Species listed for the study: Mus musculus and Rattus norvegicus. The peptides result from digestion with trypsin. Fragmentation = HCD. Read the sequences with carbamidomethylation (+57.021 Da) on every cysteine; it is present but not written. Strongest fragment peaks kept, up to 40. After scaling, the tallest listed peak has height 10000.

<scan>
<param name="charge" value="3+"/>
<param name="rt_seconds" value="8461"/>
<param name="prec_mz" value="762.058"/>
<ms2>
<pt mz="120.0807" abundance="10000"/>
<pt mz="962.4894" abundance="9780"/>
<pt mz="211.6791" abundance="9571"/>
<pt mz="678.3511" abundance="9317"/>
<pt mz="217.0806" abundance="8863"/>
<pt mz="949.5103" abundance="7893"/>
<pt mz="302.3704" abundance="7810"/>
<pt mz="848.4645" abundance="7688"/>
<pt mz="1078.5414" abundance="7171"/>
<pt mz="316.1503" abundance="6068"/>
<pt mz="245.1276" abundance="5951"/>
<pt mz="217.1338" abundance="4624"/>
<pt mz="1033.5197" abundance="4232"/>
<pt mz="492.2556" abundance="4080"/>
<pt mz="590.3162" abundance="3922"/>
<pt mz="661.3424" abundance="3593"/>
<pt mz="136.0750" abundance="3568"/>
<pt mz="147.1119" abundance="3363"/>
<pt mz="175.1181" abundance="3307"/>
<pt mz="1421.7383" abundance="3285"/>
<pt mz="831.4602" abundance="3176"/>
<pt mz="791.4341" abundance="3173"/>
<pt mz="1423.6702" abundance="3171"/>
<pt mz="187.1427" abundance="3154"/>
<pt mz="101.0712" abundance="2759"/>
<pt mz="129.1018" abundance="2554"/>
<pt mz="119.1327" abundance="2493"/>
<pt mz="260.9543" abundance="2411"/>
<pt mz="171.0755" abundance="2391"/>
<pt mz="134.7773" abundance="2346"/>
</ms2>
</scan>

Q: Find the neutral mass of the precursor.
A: 2283.152 Da, calculated as (m/z − 1.00728) × 3.

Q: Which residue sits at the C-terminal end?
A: The residue is arginine (R).

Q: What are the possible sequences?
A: {"SEVVDFSVPFVETGISVMVSR": "confident, 99%"}

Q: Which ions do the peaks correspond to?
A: [(120.0807, "imm F"), (175.1181, "y1"), (217.0806, "b2"), (245.1276, "y2-NH3"), (316.1503, "b3"), (492.2556, "y4"), (661.3424, "y6-NH3"), (678.3511, "y6"), (791.4341, "y7"), (848.4645, "y8"), (949.5103, "y9"), (1078.5414, "y10"), (1421.7383, "y13")]